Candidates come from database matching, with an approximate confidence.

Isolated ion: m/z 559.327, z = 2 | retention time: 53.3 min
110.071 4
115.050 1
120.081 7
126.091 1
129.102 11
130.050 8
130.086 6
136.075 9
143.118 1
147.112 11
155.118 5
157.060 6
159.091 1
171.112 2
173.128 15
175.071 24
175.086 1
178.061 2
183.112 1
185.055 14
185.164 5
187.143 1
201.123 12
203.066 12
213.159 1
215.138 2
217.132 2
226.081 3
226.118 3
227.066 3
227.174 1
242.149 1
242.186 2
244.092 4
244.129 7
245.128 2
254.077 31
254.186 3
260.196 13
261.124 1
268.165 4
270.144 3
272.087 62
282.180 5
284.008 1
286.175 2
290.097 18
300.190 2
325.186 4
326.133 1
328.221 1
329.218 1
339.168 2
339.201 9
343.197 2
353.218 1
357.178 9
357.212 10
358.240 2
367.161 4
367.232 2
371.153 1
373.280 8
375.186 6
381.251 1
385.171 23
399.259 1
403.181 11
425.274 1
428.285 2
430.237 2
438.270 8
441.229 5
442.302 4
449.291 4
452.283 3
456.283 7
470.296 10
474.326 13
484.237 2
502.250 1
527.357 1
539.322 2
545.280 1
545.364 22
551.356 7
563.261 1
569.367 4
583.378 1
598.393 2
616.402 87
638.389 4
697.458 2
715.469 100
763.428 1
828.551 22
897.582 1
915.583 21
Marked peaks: 129.102 (y1-H2O); 130.086 (y1-NH3); 143.118 (VA-CO internal); 147.112 (y1); 171.112 (VA internal); 173.128 (SL-CO internal); 175.071 (a2); 183.112 (SL-H2O internal); 185.055 (b2-H2O); 185.164 (LV-CO internal); 187.143 (TL-CO internal); 201.123 (SL internal); 203.066 (b2); 213.159 (LV internal); 215.138 (TL internal); 226.118 (AAT-H2O internal); 227.174 (LL internal); 242.149 (VAA internal); 242.186 (y2-H2O); 244.129 (AAT internal); 260.196 (y2); 268.165 (ATL-H2O internal); 272.087 (b3-H2O); 286.175 (ATL internal); 290.097 (b3); 300.190 (y6-NH3 2+); 328.221 (TLL internal); 343.197 (VAAT internal); 357.212 (AATL internal); 358.240 (y7 2+); 373.280 (y3); 375.186 (a4); 385.171 (b4-H2O); 399.259 (ATLL internal); 403.181 (b4); 449.291 (y9-H2O 2+); 474.326 (y4); 484.237 (b5-H2O); 502.250 (b5); 527.357 (y5-H2O); 545.364 (y5); 598.393 (y6-H2O); 616.402 (y6); 697.458 (y7-H2O); 715.469 (y7); 828.551 (y8); 897.582 (y9-H2O); 915.583 (y9)
Candidate: DSSLVAATLLK
Conf.: confident, 99%
PTMs: none
Elemental formula: C49H88N12O17
Calculated monoisotopic mass: 1116.6390 Da
Share of listed intensity explained: 74%
Protein match: Asparagine synthetase [glutamine-hydrolyzing] (ASNS, P08243)
Location: 262-272
Species: Homo sapiens
Measured neutral mass: 1116.639 Da
Order not shown by the fragments: D1-S2

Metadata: The sample is from Homo sapiens. Fragment ions were generated by HCD.